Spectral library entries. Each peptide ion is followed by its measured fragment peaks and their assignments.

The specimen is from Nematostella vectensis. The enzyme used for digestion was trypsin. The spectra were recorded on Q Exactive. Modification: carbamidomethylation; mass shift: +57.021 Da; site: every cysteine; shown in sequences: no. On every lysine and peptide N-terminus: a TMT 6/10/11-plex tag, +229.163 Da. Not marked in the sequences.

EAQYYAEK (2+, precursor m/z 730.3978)
101.071|0.06 imm(Q)
116.016|0.03
120.081|0.09
133.043|0.06
136.075|0.04 imm(Y)
138.055|0.32
140.047|1.00
150.055|0.09
164.047|0.12
168.065|0.24
175.119|0.04
176.159|0.09
182.057|0.11
186.076|0.04
188.159|0.05
204.086|0.09
230.170|0.54 intact tag
240.099|0.35
248.180|0.03
266.078|0.15
284.089|0.12
287.191|0.07
289.094|0.10
303.131|0.16
307.105|0.29
325.115|0.15
331.217|0.07 a1
355.193|0.06
359.212|0.14 b1
369.209|0.05
376.275|0.19 y1
390.200|0.08
402.254|0.03 a2
413.179|0.08
414.161|0.11
416.225|0.05
430.249|0.09 b2
469.157|0.04
505.317|0.08 y2
515.293|0.05
522.236|0.04
530.313|0.04 a3
550.230|0.10
558.307|0.15 b3
576.354|0.10 y3
590.186|0.05
601.387|0.04
608.198|0.04
669.302|0.05
697.297|0.04
739.417|0.09 y4
811.339|0.06
868.362|0.06
884.432|0.10 b5
902.480|0.10 y5
955.472|0.07 b6
984.373|0.03
1000.398|0.04
1030.535|0.04 y6
1084.508|0.06 b7
1101.577|0.06 y7
1301.657|0.09
1302.651|0.24
1441.734|0.12
Certainty: high

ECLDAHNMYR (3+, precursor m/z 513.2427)
104.053|0.09 imm(M)
106.049|0.04
110.071|1.00 imm(H)
112.087|0.08 imm(R-NH3)
115.087|0.04
116.016|0.04
116.070|0.06
133.043|0.03 imm(C(cam))
136.075|0.07 imm(Y)
158.092|0.14 y1-NH3
166.061|0.04
174.069|0.03
175.118|0.49 y1
176.159|0.04
181.108|0.05 int AH-CO
188.159|0.03
192.076|0.04
209.103|0.09 int AH
230.170|0.20 intact tag
246.126|0.03
252.108|0.04 int HN
289.132|0.03
317.201|0.06
321.155|0.06 y2-NH3
338.181|0.05 y2
346.717|0.04
359.212|0.09 b1
376.238|0.04
376.275|0.05
430.285|0.03
469.222|0.12 y3
491.247|0.04 a2
519.242|0.20 b2
523.343|0.07
559.328|0.04
566.237|0.07 y4-NH3
583.264|0.40 y4
594.232|0.03
604.332|0.04 a3
624.371|0.03
628.348|0.03
632.326|0.06 b3
646.359|0.05
660.401|0.03
693.430|0.08
703.295|0.04 y5-NH3
717.396|0.06
720.323|0.30 y5
747.352|0.45 b4
776.361|0.05
791.357|0.10 y6
795.388|0.04
818.389|0.14 b5
849.398|0.04
851.447|0.03
866.423|0.14
867.423|0.32
906.386|0.04 y7
909.442|0.04
927.450|0.05 a6
955.448|0.03 b6
1006.541|0.03
1024.551|0.84
1069.491|0.06 b7
Certainty: high

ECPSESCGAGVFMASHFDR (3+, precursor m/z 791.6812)
102.055|0.16 imm(E)
110.071|0.17 imm(H)
120.081|0.36 imm(F)
133.043|0.28 imm(C(cam))
140.047|1.00
150.054|0.07
164.047|0.12
168.065|0.19
175.118|0.53 y1
182.057|0.10
203.117|0.08
214.081|0.09
218.059|0.08 int CG
225.097|0.07 int SH
230.169|0.36 intact tag
251.120|0.12
266.078|0.18
284.088|0.10
289.095|0.16 int CGA
290.145|0.07 y2
307.104|0.23
325.114|0.16
359.211|0.14 b1
376.274|0.16
433.296|0.11
437.213|0.11 y3
491.247|0.07 a2
504.333|0.15
511.306|0.08
519.241|0.67 b2
536.305|0.08
574.273|0.19 y4
616.294|0.11 b3
618.400|0.09
661.303|0.30 y5
675.331|0.09 a4
685.315|0.37 b4-H2O
703.326|0.38 b4
707.353|0.07
732.340|0.51 y6
737.329|0.08
780.372|0.06
804.371|0.12 a5
814.357|0.32 b5-H2O
832.367|0.56 b5
863.380|0.50 y7
901.389|0.22 b6-H2O
919.399|0.31 b6
965.438|0.09
970.410|0.10
1010.448|0.78 y8
1027.427|0.08
1045.443|0.24
1079.427|0.07 b7
1109.518|0.12 y9
1136.450|0.20 b8
1166.537|0.31 y10
1207.473|0.09
1237.574|0.07 y11
1264.509|0.34 b10
1294.594|0.14 y12
1424.705|0.07
1582.822|0.66
2232.067|0.10
Certainty: high

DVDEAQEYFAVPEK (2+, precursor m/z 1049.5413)
110.071|0.23
114.128|0.06
120.081|0.12 imm(F)
136.075|0.15 imm(Y)
138.055|0.09
140.047|0.41
158.136|0.09
164.046|0.11
168.065|0.11
175.119|0.08
176.159|0.13
182.058|0.06
186.076|0.06
188.160|0.08
204.087|0.08
230.170|1.00 intact tag
266.078|0.08
284.089|0.08
301.243|0.05
307.105|0.14
325.115|0.14
329.239|0.07
345.196|0.21 b1
355.195|0.07
359.213|0.06
369.209|0.06
376.275|0.51 y1
433.297|0.25
444.265|0.23 b2
445.242|0.06
447.312|0.25
457.230|0.06
476.238|0.05
558.308|0.10
558.778|0.08
559.290|0.29 b3
602.370|0.86 y3
648.284|0.14
659.394|0.06
672.376|0.25
688.333|0.12 b4
701.440|0.10 y4
716.410|0.13
719.324|0.08
743.412|0.10
759.370|0.08 b5
772.404|0.17
850.364|0.10
887.430|0.13 b6
937.395|0.05
1016.472|0.12 b7
1041.530|0.10
1108.463|0.13
1179.531|0.09 b8
1237.502|0.10
1326.608|0.07 b9
1336.566|0.06
1398.637|0.15
1497.706|0.06
1556.886|0.13
1667.762|0.14
1941.916|0.05
1942.942|0.19
1962.075|0.10
Certainty: high

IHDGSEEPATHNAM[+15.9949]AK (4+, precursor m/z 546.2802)
102.055|0.21 imm(E)
110.071|0.97 imm(H)
133.043|0.09
141.102|0.05 int PA-CO
169.097|0.08 int PA
175.118|0.06
176.159|0.07
199.071|0.06 int SE-H2O
217.081|0.05 int SE
230.170|0.36 intact tag
239.113|0.07 int TH
252.108|0.08 int HN
252.133|0.07 int PAT-H2O
259.092|0.05 int EE
270.144|0.06 int PAT
315.258|0.12 a1
343.253|0.31 b1
376.275|0.29 y1
407.203|0.04 int PATH
447.312|0.31 y2
452.317|0.40 a2
467.247|0.10
480.312|0.56 b2
521.245|0.09 int PATHN
523.354|0.08
528.262|0.25
536.305|0.16
583.338|0.05
592.282|0.07 int PATHNA
594.351|0.08 y3
595.338|0.44 b3
601.385|0.25 y4-CH4SO
640.361|0.09
652.360|0.51 b4
665.384|0.09 y4
693.387|0.15
697.421|0.09
703.369|0.06
711.397|0.23 a5
715.427|0.21 y5-CH4SO
721.381|0.37 b5-H2O
739.391|0.31 b5
757.408|0.05
779.426|0.10 y5
822.428|0.08
840.438|0.16 a6
850.424|0.17 b6-H2O
852.487|0.13 y6-CH4SO
868.434|0.25 b6
916.484|0.11 y6
934.444|0.17
953.534|0.06 y7-CH4SO
969.482|0.06 a7
979.467|0.09 b7-H2O
997.477|0.25 b7
1017.532|0.06 y7
1091.579|1.00
1094.529|0.08 b8
1103.612|0.05
1121.623|0.22 y9-CH4SO
1185.623|0.20 y9
1232.655|0.05
1636.967|0.54
2118.374|0.23
Certainty: high

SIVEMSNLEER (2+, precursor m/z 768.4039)
101.071|0.04
102.055|0.07 imm(E)
104.053|0.11 imm(M)
110.071|0.18
112.087|0.10 imm(R-NH3)
115.087|0.04
116.071|0.07
120.081|0.04
136.075|0.04
140.047|0.15
156.076|0.10
158.092|0.12 y1-NH3
168.065|0.03
175.119|0.77 y1
176.159|0.12
188.159|0.10
200.139|0.03 int NL-CO
228.134|0.04 int NL
230.170|0.63 intact tag
248.180|0.25
257.124|0.03
269.124|0.09
287.134|0.07 y2-NH3
289.206|0.11 a1
304.161|0.50 y2
307.105|0.05
317.202|0.44 b1
337.179|0.04
376.274|0.08
378.202|0.09
398.167|0.06
402.290|0.15 a2
429.733|0.04
430.286|0.32 b2
433.204|0.04 y3
438.738|0.04
501.359|0.06 a3
529.354|0.27 b3
546.288|0.03 y4
630.402|0.05 a4
643.386|0.03
658.395|0.42 b4
660.331|0.04 y5
692.344|0.06
747.362|0.08 y6
753.392|0.05
789.436|0.21 b5
805.425|0.04
858.458|0.07 b6-H2O
876.466|0.18 b6
878.402|0.22 y7
962.515|0.05 a7
972.502|0.08 b7-H2O
990.511|0.27 b7
1007.444|0.19 y8
1103.597|0.11 b8
1106.511|0.27 y9
1219.596|0.18 y10
1232.635|0.16 b9
1306.627|0.17
1360.646|0.14
1377.665|0.28
1378.662|1.00
1517.777|0.16
Certainty: high